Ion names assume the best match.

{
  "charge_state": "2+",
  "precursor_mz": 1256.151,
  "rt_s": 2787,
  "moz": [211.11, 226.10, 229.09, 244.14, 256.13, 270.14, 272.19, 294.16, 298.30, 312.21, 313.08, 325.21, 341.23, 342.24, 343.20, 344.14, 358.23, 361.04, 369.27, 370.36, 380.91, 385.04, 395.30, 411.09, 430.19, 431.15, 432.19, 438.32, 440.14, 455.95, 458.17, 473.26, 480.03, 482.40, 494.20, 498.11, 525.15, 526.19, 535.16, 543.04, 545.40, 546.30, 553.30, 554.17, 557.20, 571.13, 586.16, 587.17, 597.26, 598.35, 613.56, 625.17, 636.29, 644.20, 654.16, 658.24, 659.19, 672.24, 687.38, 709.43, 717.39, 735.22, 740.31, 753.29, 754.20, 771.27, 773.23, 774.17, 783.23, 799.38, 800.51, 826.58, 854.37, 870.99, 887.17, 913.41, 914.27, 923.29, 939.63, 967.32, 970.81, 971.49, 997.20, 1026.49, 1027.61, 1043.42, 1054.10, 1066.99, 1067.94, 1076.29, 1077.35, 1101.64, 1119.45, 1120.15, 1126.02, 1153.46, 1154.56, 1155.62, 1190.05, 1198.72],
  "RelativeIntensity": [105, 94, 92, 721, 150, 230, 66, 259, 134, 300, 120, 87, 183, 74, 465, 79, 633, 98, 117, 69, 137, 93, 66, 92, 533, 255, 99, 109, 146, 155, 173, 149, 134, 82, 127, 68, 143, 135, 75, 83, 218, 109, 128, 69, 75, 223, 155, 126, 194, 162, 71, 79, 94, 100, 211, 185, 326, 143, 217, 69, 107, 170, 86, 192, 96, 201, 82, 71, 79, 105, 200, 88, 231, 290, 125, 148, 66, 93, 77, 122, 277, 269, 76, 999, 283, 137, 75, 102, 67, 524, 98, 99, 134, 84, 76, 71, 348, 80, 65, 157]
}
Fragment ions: 244.14 = y2+, 358.23 = y3+, 473.26 = y4+, 586.16 = y5+, 687.38 = y6+, 800.51 = y7+, 1026.49 = y9+, 1154.56 = y10+, 870.99 = y15++, 1076.29 = y19++, 1198.72 = y22++, 361.04 = b4+, 458.17 = b5+, 571.13 = b6+, 672.24 = b7+, 771.27 = b8+, 226.10 = y2-H2O+, 256.13 = b3-H2O+, 343.20 = b4-H2O+, 440.14 = b5-H2O+, 553.30 = b6-H2O+, 654.16 = b7-H2O+, 753.29 = b8-H2O+, 854.37 = b9-H2O+, 430.19 = a5+, 644.20 = a7+, 754.20 = b8-H2O+ iso1, 1027.61 = y9+ iso1, 1155.62 = y10+ iso1
Suggested sequence: DASSPITVTLDQEKPELTLDNPK, 99%
Modified residues: none
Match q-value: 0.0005
Protein: Bacillopeptidase F (bpr, P16397)
Protein positions: 1230-1252

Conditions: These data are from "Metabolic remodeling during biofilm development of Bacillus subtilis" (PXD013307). This one is from Bacillus subtilis subsp. subtilis NCIB 3610 = ATCC 6051 = DSM 10. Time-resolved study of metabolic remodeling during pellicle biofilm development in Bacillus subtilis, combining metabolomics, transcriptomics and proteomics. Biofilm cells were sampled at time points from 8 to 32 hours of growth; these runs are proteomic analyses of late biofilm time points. Experimental condition: strain: NCIB 3610; material: pellicle biofilm cells; time: 32 h. Protease for the digest: trypsin. Peptides were fragmented with HCD. The fragment scans are low resolution (about ±0.5 m/z).